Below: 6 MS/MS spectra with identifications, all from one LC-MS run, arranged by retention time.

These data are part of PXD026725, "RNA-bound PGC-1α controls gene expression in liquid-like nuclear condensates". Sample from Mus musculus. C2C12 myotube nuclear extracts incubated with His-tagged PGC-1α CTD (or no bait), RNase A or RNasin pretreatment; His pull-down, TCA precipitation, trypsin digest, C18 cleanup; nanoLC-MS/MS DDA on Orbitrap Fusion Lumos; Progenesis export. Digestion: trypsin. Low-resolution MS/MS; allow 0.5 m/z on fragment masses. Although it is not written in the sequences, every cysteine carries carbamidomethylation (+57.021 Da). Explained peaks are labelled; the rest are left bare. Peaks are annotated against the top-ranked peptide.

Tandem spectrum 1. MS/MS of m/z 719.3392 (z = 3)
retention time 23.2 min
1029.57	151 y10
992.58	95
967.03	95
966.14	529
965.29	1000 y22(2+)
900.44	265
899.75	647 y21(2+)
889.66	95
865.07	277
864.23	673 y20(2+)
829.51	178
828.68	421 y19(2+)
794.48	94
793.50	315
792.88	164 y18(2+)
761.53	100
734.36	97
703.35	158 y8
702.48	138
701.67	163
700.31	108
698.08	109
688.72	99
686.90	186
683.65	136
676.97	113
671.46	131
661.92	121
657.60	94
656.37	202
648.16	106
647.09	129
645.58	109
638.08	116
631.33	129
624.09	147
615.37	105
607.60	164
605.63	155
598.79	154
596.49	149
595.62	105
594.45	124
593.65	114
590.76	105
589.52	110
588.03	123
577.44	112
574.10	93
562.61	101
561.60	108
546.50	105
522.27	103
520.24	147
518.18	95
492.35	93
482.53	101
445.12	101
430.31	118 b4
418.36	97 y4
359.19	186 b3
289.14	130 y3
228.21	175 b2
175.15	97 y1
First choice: VKMAAAGGGGGGGRYYGGGNEGGR, probability 99%
Explained intensity: 36%
Precursor neutral mass: 2154.996 Da
Order taken from the database: V1-K2, G7-R14, G17-N20

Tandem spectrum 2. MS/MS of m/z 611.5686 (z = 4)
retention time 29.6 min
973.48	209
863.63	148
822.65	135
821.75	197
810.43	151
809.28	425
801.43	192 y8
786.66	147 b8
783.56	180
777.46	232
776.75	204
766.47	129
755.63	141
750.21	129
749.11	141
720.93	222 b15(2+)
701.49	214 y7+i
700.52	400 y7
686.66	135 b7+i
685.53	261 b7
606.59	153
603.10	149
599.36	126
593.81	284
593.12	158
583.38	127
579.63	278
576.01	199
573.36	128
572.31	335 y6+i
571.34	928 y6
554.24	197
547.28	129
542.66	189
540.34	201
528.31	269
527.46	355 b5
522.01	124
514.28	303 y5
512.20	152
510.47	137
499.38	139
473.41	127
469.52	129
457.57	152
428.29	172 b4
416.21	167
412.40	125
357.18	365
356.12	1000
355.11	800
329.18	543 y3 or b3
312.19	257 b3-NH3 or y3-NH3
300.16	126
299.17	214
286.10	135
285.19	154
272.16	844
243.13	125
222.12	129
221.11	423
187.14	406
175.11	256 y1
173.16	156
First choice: KISVVSATKGVQAGNSDTEGGQPGR, probability 99%
Explained intensity: 30%
Precursor neutral mass: 2442.245 Da
Order taken from the database: K1-V4, S6-A7, K9-N15, S16-D17, G21-G24

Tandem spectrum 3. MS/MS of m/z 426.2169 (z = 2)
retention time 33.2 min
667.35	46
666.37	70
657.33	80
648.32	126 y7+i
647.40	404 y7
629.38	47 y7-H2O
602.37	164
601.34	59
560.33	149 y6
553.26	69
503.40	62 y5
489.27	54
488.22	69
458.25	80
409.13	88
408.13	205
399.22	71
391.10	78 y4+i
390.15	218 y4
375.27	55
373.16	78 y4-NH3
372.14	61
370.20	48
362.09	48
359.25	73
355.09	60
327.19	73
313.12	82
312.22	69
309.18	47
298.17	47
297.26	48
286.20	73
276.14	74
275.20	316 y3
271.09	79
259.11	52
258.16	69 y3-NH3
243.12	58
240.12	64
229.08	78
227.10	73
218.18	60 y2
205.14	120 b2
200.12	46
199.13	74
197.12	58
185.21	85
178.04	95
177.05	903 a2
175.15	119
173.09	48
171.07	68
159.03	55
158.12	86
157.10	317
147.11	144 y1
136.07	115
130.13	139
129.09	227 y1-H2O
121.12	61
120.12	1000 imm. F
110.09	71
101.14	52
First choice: GFSGLDGAK, probability 99%
Explained intensity: 51%
Precursor neutral mass: 850.419 Da
Order taken from the database: G1-F2

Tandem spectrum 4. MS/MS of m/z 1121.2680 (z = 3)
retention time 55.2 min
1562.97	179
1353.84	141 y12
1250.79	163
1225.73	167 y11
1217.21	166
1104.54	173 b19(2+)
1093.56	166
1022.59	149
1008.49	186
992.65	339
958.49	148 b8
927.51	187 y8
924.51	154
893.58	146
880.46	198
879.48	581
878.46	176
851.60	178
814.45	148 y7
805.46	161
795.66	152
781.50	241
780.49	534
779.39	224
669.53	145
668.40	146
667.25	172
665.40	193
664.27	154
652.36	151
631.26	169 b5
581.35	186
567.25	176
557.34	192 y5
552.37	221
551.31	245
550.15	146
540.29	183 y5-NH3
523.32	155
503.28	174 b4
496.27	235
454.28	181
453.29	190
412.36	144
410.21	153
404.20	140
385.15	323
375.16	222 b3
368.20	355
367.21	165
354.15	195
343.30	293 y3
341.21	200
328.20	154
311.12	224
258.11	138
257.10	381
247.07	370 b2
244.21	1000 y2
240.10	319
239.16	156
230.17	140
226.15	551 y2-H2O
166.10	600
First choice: VM[+15.9949]QQQQQATQQQLPQKVQAQVIQETIVPK, probability 90%
Explained intensity: 28%
Precursor neutral mass: 3360.782 Da
Order taken from the database: V1-M2, Q6-A8, T9-V17, Q20-V21, Q23-E24, T25-I26, P28-K29

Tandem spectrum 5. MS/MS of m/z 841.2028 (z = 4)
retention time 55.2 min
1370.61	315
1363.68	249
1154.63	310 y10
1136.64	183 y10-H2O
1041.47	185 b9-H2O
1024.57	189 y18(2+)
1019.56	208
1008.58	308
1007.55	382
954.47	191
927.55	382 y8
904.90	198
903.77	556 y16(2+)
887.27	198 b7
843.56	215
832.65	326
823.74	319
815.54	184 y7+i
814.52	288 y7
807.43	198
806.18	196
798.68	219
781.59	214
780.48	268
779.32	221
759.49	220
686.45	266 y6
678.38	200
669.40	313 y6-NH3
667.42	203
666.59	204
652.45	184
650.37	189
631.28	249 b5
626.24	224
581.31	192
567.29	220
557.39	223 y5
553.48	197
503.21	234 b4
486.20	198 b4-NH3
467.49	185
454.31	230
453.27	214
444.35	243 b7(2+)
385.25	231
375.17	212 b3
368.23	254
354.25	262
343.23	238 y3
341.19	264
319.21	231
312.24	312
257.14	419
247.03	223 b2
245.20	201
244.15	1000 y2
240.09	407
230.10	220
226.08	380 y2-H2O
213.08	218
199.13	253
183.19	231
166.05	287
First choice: VM[+15.9949]QQQQQATQQQLPQKVQAQVIQETIVPK, probability 99%
Explained intensity: 37%
Precursor neutral mass: 3360.782 Da
Order taken from the database: V1-M2, A8-Q11, Q12-L13, P14-A19, Q20-V21, T25-I26, P28-K29

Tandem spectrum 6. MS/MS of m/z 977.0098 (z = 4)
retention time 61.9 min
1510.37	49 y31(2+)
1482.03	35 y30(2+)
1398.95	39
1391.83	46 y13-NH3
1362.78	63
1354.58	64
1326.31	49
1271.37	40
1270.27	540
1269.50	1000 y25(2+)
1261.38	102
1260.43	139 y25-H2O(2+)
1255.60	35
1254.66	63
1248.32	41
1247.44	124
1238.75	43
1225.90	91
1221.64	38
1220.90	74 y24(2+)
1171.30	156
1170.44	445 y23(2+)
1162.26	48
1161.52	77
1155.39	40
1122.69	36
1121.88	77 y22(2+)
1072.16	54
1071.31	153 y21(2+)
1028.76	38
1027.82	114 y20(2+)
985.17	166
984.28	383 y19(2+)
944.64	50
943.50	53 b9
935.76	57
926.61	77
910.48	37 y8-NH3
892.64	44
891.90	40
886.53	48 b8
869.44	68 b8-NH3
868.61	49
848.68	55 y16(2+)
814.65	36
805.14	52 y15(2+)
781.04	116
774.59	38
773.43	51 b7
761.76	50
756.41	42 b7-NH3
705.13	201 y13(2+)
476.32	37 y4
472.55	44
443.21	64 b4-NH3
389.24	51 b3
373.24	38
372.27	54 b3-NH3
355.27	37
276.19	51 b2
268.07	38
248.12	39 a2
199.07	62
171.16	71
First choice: QFIAAQNLGPASGLPTPTSSPSSSSLPSPLSPTPRPFGR, probability 99%
Explained intensity: 55%
Precursor neutral mass: 3904.010 Da
Order taken from the database: Q1-F2, A4-N7, P10-L14, P21-S23, S25-L26, P27-R35, P36-R39